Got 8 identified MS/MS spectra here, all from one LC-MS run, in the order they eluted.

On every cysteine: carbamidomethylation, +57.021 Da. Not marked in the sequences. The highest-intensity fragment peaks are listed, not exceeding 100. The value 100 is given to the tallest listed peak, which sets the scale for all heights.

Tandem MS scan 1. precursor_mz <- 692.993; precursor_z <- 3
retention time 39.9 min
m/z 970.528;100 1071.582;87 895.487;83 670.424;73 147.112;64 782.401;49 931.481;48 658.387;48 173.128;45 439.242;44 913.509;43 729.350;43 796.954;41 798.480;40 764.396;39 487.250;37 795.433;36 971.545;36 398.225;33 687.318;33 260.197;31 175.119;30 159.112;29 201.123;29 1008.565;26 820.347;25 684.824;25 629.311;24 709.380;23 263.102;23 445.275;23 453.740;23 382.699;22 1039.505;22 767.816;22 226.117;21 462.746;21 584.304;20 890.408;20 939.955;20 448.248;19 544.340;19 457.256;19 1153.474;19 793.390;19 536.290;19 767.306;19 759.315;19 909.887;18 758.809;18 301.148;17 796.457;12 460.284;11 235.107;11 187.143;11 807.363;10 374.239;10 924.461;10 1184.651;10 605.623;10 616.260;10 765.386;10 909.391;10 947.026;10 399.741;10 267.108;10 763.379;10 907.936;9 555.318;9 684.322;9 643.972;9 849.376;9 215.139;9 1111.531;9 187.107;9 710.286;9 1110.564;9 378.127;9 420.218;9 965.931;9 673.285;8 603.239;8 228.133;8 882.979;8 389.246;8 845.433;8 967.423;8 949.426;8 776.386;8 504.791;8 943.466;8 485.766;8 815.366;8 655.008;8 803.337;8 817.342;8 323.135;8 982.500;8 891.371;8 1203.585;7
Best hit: FDDNKAEFADEHNVANLK
Confidence in the match: 0.99
Peak assignments: y1+ = 147.11, y2+ = 260.20, y3+ = 374.24, y4+ = 445.28, y5+ = 544.34, y6+ = 658.39, y7+ = 795.43, y7++ = 398.23, y8++ = 462.75, y9+ = 1039.51, y10+ = 1110.56, y11++ = 629.31, y13++ = 729.35, y14++ = 793.39, y16++ = 907.94, y16+++ = 605.62, b2+ = 263.10, b3+ = 378.13, b7+ = 820.35, b8+ = 967.42, b10+ = 1153.47, b12++ = 710.29, b13++ = 767.31, b16++ = 909.39, b17++ = 965.93, y8-H2O++ = 453.74, y12-H2O++ = 684.82, b5-NH3+ = 603.24, b6-H2O+ = 673.29, b13-NH3++ = 758.81, a2+ = 235.11, prec-NH3+++ = 687.32, b13-NH3++ isotope = 759.32, b16++ isotope = 909.89

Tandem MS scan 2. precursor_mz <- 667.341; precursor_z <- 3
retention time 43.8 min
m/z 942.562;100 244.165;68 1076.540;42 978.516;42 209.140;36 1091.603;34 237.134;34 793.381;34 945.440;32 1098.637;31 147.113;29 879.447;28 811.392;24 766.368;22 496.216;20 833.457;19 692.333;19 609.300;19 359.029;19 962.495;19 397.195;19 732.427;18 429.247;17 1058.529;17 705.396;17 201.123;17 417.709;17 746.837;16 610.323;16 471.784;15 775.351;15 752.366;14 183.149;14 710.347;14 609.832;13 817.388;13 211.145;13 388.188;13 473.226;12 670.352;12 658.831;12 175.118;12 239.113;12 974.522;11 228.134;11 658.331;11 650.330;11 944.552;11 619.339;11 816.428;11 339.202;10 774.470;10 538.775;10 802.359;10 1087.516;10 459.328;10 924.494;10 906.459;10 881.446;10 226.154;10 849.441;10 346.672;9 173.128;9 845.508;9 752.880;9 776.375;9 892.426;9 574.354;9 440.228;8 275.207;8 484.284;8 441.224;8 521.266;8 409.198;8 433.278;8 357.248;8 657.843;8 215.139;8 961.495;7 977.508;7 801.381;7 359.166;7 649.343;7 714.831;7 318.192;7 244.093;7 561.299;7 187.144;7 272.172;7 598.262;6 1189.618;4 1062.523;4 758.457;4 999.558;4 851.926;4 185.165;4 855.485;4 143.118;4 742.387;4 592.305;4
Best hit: HTQELTTINEQMDALKK
Confidence in the match: 0.99
Peak assignments: y1+ = 147.11, y2+ = 275.21, y4+ = 459.33, y5+ = 574.35, y6+ = 705.40, y7+ = 833.46, y8+ = 962.50, y9+ = 1076.54, y9++ = 538.78, y10+ = 1189.62, y15++ = 881.45, b2+ = 239.11, b4+ = 496.22, b5+ = 609.30, b6+ = 710.35, b7+ = 811.39, y7-NH3+ = 816.43, y9-H2O+ = 1058.53, b6-H2O+ = 692.33, b6-H2O++ = 346.67, b7-H2O+ = 793.38, b7-H2O++ = 397.20, b8-H2O+ = 906.46
Further peaks fit a co-eluting peptide: KQGGLGEM[+15.9949]QIPLLADKSAK/3 at m/z 667.37, with y4+ = 433.28, b5+ = 484.28, y6+ = 619.34, b7+ = 670.35, y7+ = 732.43, b8+ = 817.39, y8+ = 845.51, y9+ = 942.56, b9+ = 945.44

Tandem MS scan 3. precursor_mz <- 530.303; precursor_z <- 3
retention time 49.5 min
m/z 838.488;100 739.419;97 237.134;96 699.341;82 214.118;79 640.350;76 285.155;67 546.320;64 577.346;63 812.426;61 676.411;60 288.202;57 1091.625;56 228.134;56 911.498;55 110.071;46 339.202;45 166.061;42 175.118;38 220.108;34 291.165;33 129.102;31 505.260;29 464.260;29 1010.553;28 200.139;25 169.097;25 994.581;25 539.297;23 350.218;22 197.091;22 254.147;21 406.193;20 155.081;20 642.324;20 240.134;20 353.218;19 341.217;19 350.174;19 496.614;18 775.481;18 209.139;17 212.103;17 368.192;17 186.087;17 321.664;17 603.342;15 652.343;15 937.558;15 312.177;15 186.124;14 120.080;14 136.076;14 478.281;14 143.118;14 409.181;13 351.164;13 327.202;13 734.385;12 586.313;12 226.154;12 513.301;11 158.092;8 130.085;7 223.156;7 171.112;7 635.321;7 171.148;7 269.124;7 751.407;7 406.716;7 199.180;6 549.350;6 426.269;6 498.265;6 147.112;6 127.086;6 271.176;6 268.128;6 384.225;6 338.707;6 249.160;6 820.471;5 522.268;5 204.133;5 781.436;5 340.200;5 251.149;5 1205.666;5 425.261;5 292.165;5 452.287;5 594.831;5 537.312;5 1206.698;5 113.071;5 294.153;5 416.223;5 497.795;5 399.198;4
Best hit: VNAVNPGVVVTNLHR
Confidence in the match: 0.99
Peak assignments: y1+ = 175.12, y2+ = 312.18, y3+ = 425.26, y4+ = 539.30, y5+ = 640.35, y6+ = 739.42, y7+ = 838.49, y8+ = 937.56, y9+ = 994.58, y9++ = 497.80, y10+ = 1091.63, y10++ = 546.32, y11+ = 1205.67, y11++ = 603.34, b2+ = 214.12, b3+ = 285.16, b4+ = 384.23, b5+ = 498.27, b7+ = 652.34, b8+ = 751.41, y1-NH3+ = 158.09, y7-H2O+ = 820.47, y10-H2O++ = 537.31, y11-NH3++ = 594.83, b2-NH3+ = 197.09, b3-NH3+ = 268.13, b7-NH3+ = 635.32, b8-NH3+ = 734.39, a2+ = 186.12, internal PGV = 254.15, internal NPG = 269.12, internal PGVV = 353.22, internal VNPG = 368.19, internal NAVN = 399.20, internal PGVVV = 452.29, imm. H = 110.07

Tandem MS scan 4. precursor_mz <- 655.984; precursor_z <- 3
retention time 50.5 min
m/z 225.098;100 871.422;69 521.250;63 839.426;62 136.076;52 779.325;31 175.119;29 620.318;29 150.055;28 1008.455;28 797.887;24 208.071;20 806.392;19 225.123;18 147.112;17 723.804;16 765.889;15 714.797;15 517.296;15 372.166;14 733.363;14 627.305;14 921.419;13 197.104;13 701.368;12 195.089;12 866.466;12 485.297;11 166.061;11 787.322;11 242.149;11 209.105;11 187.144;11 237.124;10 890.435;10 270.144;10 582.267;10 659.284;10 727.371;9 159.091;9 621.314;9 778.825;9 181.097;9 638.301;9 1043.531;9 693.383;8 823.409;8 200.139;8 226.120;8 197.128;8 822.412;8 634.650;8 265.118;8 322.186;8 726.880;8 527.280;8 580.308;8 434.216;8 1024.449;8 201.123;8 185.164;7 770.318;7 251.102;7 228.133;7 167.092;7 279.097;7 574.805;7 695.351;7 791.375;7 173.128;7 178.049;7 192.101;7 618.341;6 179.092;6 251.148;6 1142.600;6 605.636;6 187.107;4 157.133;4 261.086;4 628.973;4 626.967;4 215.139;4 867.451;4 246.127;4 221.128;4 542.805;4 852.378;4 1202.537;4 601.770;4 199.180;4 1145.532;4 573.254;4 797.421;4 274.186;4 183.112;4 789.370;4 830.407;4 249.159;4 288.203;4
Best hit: SHFETTDDVETIIM[+15.9949]RR
Confidence in the match: 0.90
Peak assignments: y1+ = 175.12, y8++ = 517.30, y9++ = 574.81, y12++ = 733.36, y13++ = 797.89, y14++ = 871.42, y15+++ = 626.97, b2+ = 225.10, b3+ = 372.17, y8-CH4SO++ = 485.30, y9-CH4SO++ = 542.81, y12-CH4SO++ = 701.37, y13-CH4SO++ = 765.89, y13-NH3++ = 789.37, y14-CH4SO++ = 839.43, a2+ = 197.10, prec-CH4SO+++ = 634.65

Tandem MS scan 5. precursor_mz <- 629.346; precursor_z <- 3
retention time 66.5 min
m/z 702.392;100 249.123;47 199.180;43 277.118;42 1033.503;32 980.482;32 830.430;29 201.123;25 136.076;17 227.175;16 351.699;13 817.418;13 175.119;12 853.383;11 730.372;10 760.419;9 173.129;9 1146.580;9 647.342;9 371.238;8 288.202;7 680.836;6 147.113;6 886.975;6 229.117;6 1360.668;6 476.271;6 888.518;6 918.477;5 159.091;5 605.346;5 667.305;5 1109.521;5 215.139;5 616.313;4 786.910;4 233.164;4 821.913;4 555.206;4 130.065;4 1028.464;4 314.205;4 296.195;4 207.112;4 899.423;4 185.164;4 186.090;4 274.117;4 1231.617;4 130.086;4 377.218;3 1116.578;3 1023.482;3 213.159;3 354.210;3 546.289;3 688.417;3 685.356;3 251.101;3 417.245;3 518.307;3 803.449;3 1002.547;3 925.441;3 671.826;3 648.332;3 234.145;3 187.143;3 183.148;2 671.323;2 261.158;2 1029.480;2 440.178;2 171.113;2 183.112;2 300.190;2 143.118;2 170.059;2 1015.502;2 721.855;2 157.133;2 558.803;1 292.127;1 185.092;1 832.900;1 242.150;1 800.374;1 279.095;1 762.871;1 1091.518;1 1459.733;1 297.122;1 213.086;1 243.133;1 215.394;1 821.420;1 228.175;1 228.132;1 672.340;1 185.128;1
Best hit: ILSLVEDNNKLTEELR
Confidence in the match: 0.99
Peak assignments: y1+ = 175.12, y2+ = 288.20, y3+ = 417.25, y4+ = 546.29, y5+ = 647.34, y6+ = 760.42, y7+ = 888.52, y8+ = 1002.55, y9++ = 558.80, y10+ = 1231.62, y10++ = 616.31, y11+ = 1360.67, y11++ = 680.84, y12+ = 1459.73, y12++ = 730.37, y13++ = 786.91, y14++ = 830.43, y15++ = 886.98, b2+ = 227.18, b3+ = 314.21, y11-H2O++ = 671.83, y12-NH3++ = 721.86, y14-H2O++ = 821.42, y14-NH3++ = 821.91, b3-H2O+ = 296.20, a2+ = 199.18, internal SLV = 300.19
Further peaks fit a co-eluting peptide: FEYDPSFPVR/2 at m/z 628.80, with b2+ = 277.12, y3+ = 371.24, b3+ = 440.18, y4+ = 518.31, b4+ = 555.21, y6+ = 702.39, y7+ = 817.42, y8+ = 980.48, y9+ = 1109.52

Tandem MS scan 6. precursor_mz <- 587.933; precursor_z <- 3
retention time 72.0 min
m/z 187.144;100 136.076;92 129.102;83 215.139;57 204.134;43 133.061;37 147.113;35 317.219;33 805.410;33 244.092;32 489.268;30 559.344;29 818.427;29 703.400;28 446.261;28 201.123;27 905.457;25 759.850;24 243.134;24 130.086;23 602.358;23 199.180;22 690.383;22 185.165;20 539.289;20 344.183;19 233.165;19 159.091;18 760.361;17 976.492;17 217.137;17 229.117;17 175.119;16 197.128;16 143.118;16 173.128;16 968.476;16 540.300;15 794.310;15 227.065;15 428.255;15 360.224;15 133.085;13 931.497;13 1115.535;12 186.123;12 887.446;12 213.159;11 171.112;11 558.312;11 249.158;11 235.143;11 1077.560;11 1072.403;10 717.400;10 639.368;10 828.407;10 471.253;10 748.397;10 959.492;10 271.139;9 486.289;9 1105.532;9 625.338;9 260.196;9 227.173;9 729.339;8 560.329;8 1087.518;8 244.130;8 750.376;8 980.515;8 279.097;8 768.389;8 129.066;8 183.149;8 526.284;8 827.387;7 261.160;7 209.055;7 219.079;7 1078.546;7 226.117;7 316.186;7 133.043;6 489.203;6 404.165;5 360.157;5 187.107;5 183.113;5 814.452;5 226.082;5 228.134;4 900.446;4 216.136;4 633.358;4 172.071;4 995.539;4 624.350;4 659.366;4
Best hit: DQCDKFYDMIEIGK
Confidence in the match: 0.99
Peak assignments: y1+ = 147.11, y2+ = 204.13, y3+ = 317.22, y4+ = 446.26, y5+ = 559.34, y6+ = 690.38, y7+ = 805.41, y8+ = 968.48, y9+ = 1115.54, y12++ = 759.85, b2+ = 244.09, b6+ = 794.31, b8+ = 1072.40, y1-H2O+ = 129.10, y1-NH3+ = 130.09, y2-H2O+ = 186.12, y2-NH3+ = 187.11, y4-H2O+ = 428.26, b2-H2O+ = 226.08, b2-NH3+ = 227.07, internal DMI = 360.16, internal DMIE = 489.20, imm. C(cam) = 133.04, imm. Y = 136.08
Further peaks fit a co-eluting peptide: TITLEVEASDTIENVK/3 at m/z 587.97, with b2+ = 215.14, b3+ = 316.19, y3+ = 360.22, y4+ = 489.27, b5+ = 558.31, y6+ = 703.40, y7+ = 818.43, y8+ = 905.46, y9+ = 976.49, y10+ = 1105.53

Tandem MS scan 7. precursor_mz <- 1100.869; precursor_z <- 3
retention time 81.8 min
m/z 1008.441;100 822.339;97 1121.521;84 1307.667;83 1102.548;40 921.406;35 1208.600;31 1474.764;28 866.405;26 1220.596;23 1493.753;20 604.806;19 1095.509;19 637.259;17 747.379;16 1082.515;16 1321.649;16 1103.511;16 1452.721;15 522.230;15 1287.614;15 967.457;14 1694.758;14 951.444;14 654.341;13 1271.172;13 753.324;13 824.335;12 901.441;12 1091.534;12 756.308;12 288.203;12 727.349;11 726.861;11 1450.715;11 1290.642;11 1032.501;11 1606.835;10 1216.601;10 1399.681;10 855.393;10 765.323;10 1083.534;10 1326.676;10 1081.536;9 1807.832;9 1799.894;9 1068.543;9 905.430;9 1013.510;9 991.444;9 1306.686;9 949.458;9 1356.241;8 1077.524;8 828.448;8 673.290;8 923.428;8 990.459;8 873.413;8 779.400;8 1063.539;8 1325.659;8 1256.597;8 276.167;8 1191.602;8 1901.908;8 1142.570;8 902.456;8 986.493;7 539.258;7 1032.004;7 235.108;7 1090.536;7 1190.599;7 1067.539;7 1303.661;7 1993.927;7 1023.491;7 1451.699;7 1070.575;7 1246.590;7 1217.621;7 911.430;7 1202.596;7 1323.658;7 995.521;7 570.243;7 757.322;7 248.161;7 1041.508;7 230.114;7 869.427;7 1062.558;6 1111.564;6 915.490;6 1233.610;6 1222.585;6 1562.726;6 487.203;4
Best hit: NAHSQSQITQLVWLDEETVISVGQDCNTK
Confidence in the match: 0.99
Peak assignments: y2+ = 248.16, y4+ = 522.23, y5+ = 637.26, y6+ = 765.32, y7+ = 822.34, y8+ = 921.41, y9+ = 1008.44, y10+ = 1121.52, y11+ = 1220.60, y12+ = 1321.65, y15+ = 1694.76, y16+ = 1807.83, y17+ = 1993.93, b7+ = 753.32, b8+ = 866.41, b9+ = 967.46, b10+ = 1095.51, b11+ = 1208.60, b11++ = 604.81, b12+ = 1307.67, b12++ = 654.34, b13+ = 1493.75, b13++ = 747.38, b14+ = 1606.84, b17++ = 990.46, b19++ = 1090.54, b21++ = 1190.60, y10-H2O+ = 1103.51, y11-H2O+ = 1202.60, y14-NH3+ = 1562.73, b9-H2O+ = 949.46, b10-H2O+ = 1077.52, b10-H2O++ = 539.26, b12-NH3+ = 1290.64, b18-H2O++ = 1032.00, b18-NH3++ = 1032.50, b19-H2O++ = 1081.54, b24-H2O++ = 1323.66, internal TQ = 230.11, internal LDEE = 487.20

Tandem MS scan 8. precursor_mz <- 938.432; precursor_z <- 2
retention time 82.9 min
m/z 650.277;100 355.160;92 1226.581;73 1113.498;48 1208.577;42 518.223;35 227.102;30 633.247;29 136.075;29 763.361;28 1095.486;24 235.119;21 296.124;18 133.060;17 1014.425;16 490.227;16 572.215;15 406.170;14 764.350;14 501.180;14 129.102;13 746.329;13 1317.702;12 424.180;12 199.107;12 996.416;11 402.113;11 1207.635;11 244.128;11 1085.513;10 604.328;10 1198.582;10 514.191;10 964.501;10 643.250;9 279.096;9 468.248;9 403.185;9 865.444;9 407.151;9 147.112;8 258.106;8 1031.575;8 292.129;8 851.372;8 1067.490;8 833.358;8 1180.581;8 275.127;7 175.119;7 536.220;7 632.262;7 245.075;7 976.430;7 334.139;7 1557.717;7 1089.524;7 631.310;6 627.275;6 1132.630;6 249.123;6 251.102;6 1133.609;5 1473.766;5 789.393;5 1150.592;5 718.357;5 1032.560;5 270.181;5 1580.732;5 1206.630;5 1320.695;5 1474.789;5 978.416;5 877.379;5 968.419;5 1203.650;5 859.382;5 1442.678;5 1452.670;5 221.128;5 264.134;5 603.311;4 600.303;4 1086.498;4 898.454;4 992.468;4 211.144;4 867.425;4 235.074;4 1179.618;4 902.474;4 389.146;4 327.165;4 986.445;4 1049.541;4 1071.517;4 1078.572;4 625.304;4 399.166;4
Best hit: HPWDDISYVLPEQYN
Confidence in the match: 0.99
Peak assignments: y1+ = 133.06, y2+ = 296.12, y3+ = 424.18, y5+ = 650.28, y6+ = 763.36, b2+ = 235.12, b4+ = 536.22, b7+ = 851.37, b8+ = 1014.43, b9+ = 1113.50, b10+ = 1226.58, b12+ = 1452.67, b13+ = 1580.73, y2-NH3+ = 279.10, y3-H2O+ = 406.17, y3-NH3+ = 407.15, y5-H2O+ = 632.26, b3-H2O+ = 403.19, b5-H2O+ = 633.25, b6-H2O+ = 746.33, b7-H2O+ = 833.36, b8-H2O+ = 996.42, b9-H2O+ = 1095.49, b10-H2O+ = 1208.58, a10+ = 1198.58, internal PE-CO = 199.11, internal LP = 211.14, internal PE = 227.10, internal SY = 251.10, internal EQ = 258.11, internal QY-CO = 264.13, internal QY = 292.13, internal PEQ = 355.16, internal PWD = 399.17, internal LPEQ = 468.25, internal PWDD = 514.19, internal PEQY = 518.22, internal PWDDI = 627.28, imm. Y = 136.08
Further peaks fit a co-eluting peptide: HHPLNWIM[+15.9949]FGLNGAEIVFNPSATTK/3 at m/z 937.48, with y1+ = 147.11, b2+ = 275.13, y6+ = 604.33, y8+ = 865.44, y9+ = 964.50, y11+ = 1206.63

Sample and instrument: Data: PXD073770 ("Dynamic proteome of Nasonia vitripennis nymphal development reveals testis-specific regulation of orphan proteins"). The origin of the sample is Nasonia vitripennis. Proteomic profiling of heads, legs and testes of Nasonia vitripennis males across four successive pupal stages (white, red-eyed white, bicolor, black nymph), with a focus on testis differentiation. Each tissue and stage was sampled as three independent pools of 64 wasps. Proteins were cut into peptides with trypsin. The spectra were recorded on Q Exactive HF.